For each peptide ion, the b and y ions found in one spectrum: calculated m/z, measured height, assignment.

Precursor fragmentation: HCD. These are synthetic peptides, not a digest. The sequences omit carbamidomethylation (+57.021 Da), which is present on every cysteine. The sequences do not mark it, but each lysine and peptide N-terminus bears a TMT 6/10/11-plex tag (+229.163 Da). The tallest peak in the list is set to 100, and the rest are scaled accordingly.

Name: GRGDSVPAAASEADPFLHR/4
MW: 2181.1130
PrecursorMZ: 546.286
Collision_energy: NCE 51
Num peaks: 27
175.119 64 y1
222.150 4 b2^2
250.661 2 b3^2
287.192 4 b1
308.174 100 b4^2
312.178 13 y2
335.195 3 y5^2
351.690 50 b5^2
401.224 34 b6^2
425.262 18 y3
443.293 4 b2
449.751 64 b7^2
461.233 2 y13^3
485.269 47 b8^2
500.314 2 b3
520.788 17 b9^2
556.307 4 b10^2
572.330 18 y4
615.341 24 b4
669.383 26 y5
702.373 19 b5
784.410 20 y6
801.442 23 b6
855.447 2 y7
898.494 2 b7
969.531 6 b8
1040.569 2 b9

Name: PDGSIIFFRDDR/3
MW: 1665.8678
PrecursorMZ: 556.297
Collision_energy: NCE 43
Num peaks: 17
175.119 100 y1
290.146 94 y2
354.675 2 y5^2
405.173 11 y3
428.209 2 y6^2
442.250 25 b2
484.751 2 y7^2
499.271 19 b3
541.293 1 y8^2
586.303 67 b4
613.320 10 y10^2
631.858 2 b9^2
689.372 4 b10^2
699.387 32 b5
746.885 2 b11^2
812.472 7 b6
959.540 2 b7

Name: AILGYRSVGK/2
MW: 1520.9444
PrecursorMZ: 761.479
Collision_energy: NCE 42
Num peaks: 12
301.207 100 b1
376.276 77 y1
414.291 81 b2
433.297 37 y2
527.375 32 b3
532.366 16 y3
584.397 32 b4
619.398 41 y4
747.460 16 b5
903.561 11 b6
995.584 8 y7
1108.668 12 y8

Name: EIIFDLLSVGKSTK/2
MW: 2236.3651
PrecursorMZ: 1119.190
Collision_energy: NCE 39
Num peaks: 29
359.213 77 b1
376.276 28 y1
472.297 85 b2
477.323 13 y2
564.355 18 y3
582.871 8 y7^2
585.381 65 b3
639.413 7 y8^2
695.955 26 y9^2
732.449 21 b4
753.469 3 y10^2
827.003 7 y11^2
837.516 7 b11^2
847.476 100 b5
881.032 5 b12^2
883.545 7 y12^2
921.613 10 y4
940.087 7 y13^2
960.560 37 b6
978.635 53 y5
1073.644 22 b7
1077.703 16 y6
1160.676 8 b8
1164.735 37 y7
1277.819 18 y8
1390.903 18 y9
1505.930 9 y10
1652.999 7 y11
1766.083 3 y12

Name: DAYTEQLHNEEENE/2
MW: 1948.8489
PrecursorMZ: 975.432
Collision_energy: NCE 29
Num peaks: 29
148.060 2 y1
262.103 8 y2
345.197 35 b1
391.146 4 y3
416.234 19 b2
520.189 4 y4
579.298 26 b3
594.298 69 b8^2
649.231 2 y5
651.320 97 b9^2
680.345 18 b4
715.841 100 b10^2
763.274 7 y6
780.362 83 b11^2
809.388 32 b5
844.884 66 b12^2
900.333 29 y7
901.905 35 b13^2
937.446 73 b6
1013.417 6 y8
1050.531 62 b7
1141.476 1 y9
1187.589 18 b8
1270.518 1 y10
1301.632 2 b9
1371.566 2 y11
1430.675 1 b10
1534.629 1 y12
1605.666 1 y13

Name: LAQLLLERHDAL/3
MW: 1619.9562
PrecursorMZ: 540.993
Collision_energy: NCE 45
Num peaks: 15
132.102 5 y1
203.139 2 y2
343.254 31 b1
414.291 60 b2
455.225 6 y4
542.350 100 b3
583.877 2 b8^2
611.326 5 y5
655.434 27 b4
709.919 3 b10^2
740.369 12 y6
768.518 5 b5
853.453 17 y7
881.602 1 b6
966.537 6 y8

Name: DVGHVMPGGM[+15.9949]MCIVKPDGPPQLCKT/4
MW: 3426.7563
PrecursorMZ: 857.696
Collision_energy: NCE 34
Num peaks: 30
319.181 9 y3^2
319.677 100 b4^2
345.197 13 b1
369.211 50 b5^2
434.731 12 b6^2
444.266 6 b2
477.323 6 y2
501.287 27 b3
536.805 8 y7^2
540.279 6 b9^2
613.797 10 b10^2
637.354 20 y3
638.346 80 b4
696.361 3 b15^3
737.414 52 b5
750.438 13 y4
849.984 17 y11^2
854.110 11 y19^3
868.455 47 b6
899.518 18 y12^2
956.061 9 y13^2
975.549 17 y6
1036.076 14 y14^2
1072.602 10 y7
1101.596 11 y15^2
1129.624 42 y8
1175.114 3 y16^2
1244.651 5 y9
1280.662 5 y19^2
1341.703 25 y10

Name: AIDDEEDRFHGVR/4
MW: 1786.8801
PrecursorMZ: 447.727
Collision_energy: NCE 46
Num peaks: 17
175.119 46 y1
234.638 10 y4^2
274.187 5 y2
301.207 100 b1
308.172 2 y5^2
331.209 41 y3
386.222 10 y6^2
414.291 33 b2
443.736 6 y7^2
468.268 22 y4
508.257 4 y8^2
529.318 32 b3
572.778 2 y9^2
615.336 12 y5
644.345 19 b4
773.388 2 b5
1017.457 1 b7

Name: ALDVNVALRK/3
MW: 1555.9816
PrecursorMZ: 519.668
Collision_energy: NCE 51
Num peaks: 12
301.207 25 b1
376.276 23 y1
414.291 16 b2
514.843 3 y7^2
529.318 100 b3
572.356 4 y8^2
628.387 20 b4
716.498 2 y4
742.430 28 b5
841.498 3 b6
929.609 2 y6
1143.705 1 y8

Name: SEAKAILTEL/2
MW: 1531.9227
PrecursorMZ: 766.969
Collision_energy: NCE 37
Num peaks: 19
132.102 2 y1
261.145 1 y2
317.202 6 b1
362.192 2 y3
446.245 14 b2
473.292 57 b5^2
517.282 6 b3
529.834 100 b6^2
544.350 1 y8^2
586.376 81 b7^2
636.900 47 b8^2
701.421 52 b9^2
874.540 7 b4
945.577 9 b5
1016.655 5 y7
1058.661 7 b6
1087.692 4 y8
1171.745 3 b7
1216.735 3 y9

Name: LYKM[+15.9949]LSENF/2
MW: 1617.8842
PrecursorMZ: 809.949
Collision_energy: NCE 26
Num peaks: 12
280.129 6 y2
343.254 24 b1
506.318 9 b2
562.351 20 b5^2
605.867 23 b6^2
670.388 76 b7^2
727.410 100 b8^2
863.576 10 b3
1010.611 6 b4
1113.581 10 y7
1210.727 6 b6
1276.645 24 y8

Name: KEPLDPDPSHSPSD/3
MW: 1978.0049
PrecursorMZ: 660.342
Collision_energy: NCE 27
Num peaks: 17
221.077 5 y2
318.130 62 y3
358.739 10 b2^2
405.162 18 y4
463.807 3 b4^2
521.321 100 b5^2
542.221 4 y5
627.361 82 b7^2
675.887 1 b8^2
716.471 1 b2
719.403 11 b9^2
726.305 16 y7
787.933 11 b10^2
831.449 19 b11^2
938.385 7 y9
1041.635 5 b5
1253.714 1 b7

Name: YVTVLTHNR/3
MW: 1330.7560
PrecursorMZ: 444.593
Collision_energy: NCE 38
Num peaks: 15
175.119 29 y1
213.614 25 y3^2
264.138 13 y4^2
289.162 20 y2
320.680 4 y5^2
393.234 56 b1
426.221 41 y3
492.302 64 b2
527.268 84 y4
593.350 100 b3
640.353 47 y5
692.418 31 b4
739.421 6 y6
805.502 6 b5
840.469 2 y7

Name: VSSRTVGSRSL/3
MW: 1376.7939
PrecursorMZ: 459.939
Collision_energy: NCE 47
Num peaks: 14
132.102 35 y1
219.134 25 y2
329.239 68 b1
330.206 30 b4^2
375.235 12 y3
380.729 8 b5^2
416.271 90 b2
458.774 21 b7^2
462.267 17 y4
481.773 10 y9^2
503.303 44 b3
519.289 100 y5
618.357 43 y6
719.405 30 y7